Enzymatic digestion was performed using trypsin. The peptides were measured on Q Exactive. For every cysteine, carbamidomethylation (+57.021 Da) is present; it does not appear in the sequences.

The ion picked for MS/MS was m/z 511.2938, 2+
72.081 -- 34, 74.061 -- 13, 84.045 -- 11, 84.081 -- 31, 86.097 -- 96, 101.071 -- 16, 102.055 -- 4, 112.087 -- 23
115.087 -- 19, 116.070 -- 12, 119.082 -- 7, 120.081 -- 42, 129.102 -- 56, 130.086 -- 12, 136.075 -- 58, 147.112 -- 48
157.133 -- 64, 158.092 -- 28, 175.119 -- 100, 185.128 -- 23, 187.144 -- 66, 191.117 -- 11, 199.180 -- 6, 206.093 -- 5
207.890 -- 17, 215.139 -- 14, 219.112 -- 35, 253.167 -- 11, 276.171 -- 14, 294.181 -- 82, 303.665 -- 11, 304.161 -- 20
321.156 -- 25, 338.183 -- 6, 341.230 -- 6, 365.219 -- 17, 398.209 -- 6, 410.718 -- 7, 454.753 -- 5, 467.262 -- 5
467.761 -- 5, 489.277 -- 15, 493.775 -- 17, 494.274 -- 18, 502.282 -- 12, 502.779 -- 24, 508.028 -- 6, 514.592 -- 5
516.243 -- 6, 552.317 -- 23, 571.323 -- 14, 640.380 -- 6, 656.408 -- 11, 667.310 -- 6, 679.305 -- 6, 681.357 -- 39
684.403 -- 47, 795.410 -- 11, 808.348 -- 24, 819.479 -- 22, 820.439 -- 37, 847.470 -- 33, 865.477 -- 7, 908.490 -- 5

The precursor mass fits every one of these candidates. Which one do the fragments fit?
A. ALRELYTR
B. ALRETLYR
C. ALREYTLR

B. The b and y ions that match come to 7 for A, 9 for B and 6 for C.

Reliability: firm, 99%
Annotated peaks: imm. T 74.061, imm. E-H2O 84.045, imm. L/I 86.097, imm. E 102.055, imm. R-NH3 112.087, imm. Y 136.075, a2 157.133, y1-NH3 158.092, y1 175.119, b2 185.128, int TL-CO 187.144, int TL 215.139, y2-NH3 321.156, y2 338.183, b3 341.230, y6-NH3²⁺ 410.718, y7-NH3²⁺ 467.262, y7-NH3²⁺ 13C 467.761, precursor-H2O²⁺ 502.282, precursor-NH3²⁺ 502.779, y4 552.317, b5 571.323, a6 656.408, y5 681.357, b6 684.403, a7 819.479, y6-NH3 820.439, b7 847.470